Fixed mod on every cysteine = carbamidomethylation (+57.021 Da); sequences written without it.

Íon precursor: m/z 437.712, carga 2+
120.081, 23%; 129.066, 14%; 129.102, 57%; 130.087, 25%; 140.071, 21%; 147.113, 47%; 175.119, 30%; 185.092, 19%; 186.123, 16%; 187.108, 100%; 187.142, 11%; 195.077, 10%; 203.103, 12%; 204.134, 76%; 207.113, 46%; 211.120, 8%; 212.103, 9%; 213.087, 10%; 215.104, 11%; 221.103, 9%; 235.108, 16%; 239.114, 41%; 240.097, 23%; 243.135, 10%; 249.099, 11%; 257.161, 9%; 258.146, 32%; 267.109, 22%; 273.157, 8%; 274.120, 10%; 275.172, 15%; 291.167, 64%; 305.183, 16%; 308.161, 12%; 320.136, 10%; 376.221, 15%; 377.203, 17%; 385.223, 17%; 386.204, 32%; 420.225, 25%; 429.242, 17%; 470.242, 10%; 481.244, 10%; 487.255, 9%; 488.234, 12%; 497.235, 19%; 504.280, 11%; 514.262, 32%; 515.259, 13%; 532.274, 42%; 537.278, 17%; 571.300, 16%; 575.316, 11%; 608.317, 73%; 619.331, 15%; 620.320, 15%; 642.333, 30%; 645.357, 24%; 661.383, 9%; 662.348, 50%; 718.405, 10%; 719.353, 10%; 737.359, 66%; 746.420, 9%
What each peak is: 175.119 is y1, 537.278 is y5, 608.317 is y6, 737.359 is y7, 267.109 is b2, 719.353 is y7-H2O, 249.099 is b2-H2O, 320.136 is b3-H2O, 239.114 is a2, 120.081 is immonium F
Match: HEASGFAR [98%]
Modifications: none
Chemical formula: C37H55N13O12
Explained intensity: 20%
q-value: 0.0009
Taxon: Homo sapiens
Neutral mass: 873.409 Da
Order not fixed by the main ion series: S4-A7

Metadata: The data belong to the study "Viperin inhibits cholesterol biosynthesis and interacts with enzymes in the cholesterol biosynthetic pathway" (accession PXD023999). Sample source (organism): Homo sapiens. Sample details: strain: HEK293T; material: cells; genotype: 3x-FLAG empty vector; treatment: anti-FLAG pull-down; extract: anti-FLAG immunoprecipitation. The digesting enzyme was trypsin. Mass spectrometer Orbitrap Fusion, fragmentation HCD.